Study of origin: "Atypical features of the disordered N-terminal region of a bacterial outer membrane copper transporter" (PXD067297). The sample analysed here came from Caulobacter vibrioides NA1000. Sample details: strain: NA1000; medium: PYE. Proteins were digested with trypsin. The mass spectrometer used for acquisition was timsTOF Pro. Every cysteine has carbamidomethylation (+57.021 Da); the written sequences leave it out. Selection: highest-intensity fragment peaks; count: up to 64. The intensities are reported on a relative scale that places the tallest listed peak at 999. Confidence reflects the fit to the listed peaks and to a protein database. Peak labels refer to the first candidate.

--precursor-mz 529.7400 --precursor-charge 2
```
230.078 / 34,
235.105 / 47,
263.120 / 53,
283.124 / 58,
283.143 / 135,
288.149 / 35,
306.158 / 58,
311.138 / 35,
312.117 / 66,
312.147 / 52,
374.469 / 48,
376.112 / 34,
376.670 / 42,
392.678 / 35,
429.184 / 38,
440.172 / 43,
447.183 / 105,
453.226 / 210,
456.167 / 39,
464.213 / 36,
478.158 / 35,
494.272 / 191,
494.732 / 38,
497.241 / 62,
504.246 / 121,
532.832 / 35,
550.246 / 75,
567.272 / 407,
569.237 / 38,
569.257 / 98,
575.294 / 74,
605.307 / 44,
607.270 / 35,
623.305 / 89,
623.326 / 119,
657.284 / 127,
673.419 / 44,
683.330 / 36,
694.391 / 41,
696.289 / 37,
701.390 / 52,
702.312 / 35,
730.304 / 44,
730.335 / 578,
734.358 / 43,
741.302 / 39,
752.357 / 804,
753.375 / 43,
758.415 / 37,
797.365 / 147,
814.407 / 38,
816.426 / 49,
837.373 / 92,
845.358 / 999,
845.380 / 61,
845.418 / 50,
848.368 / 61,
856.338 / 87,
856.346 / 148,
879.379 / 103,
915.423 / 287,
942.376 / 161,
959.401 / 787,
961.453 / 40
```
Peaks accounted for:
  306.158 y2 +MR
  453.226 y3 +F
  567.272 y4 +N
  730.335 y5 +Y
  845.358 y6 +D
  959.401 y7 +N
  288.149 y2-H2O
  550.246 y4-NH3
  942.376 y7-NH3
  312.117 b3-NH3
  230.078 internal ND
First choice: VNDYNFMR
P(correct): 0.99
Formula: C46H67N13O14S
Error: +0.3 ppm
Share of listed intensity explained: 44%
Bonds covered: 6 of 7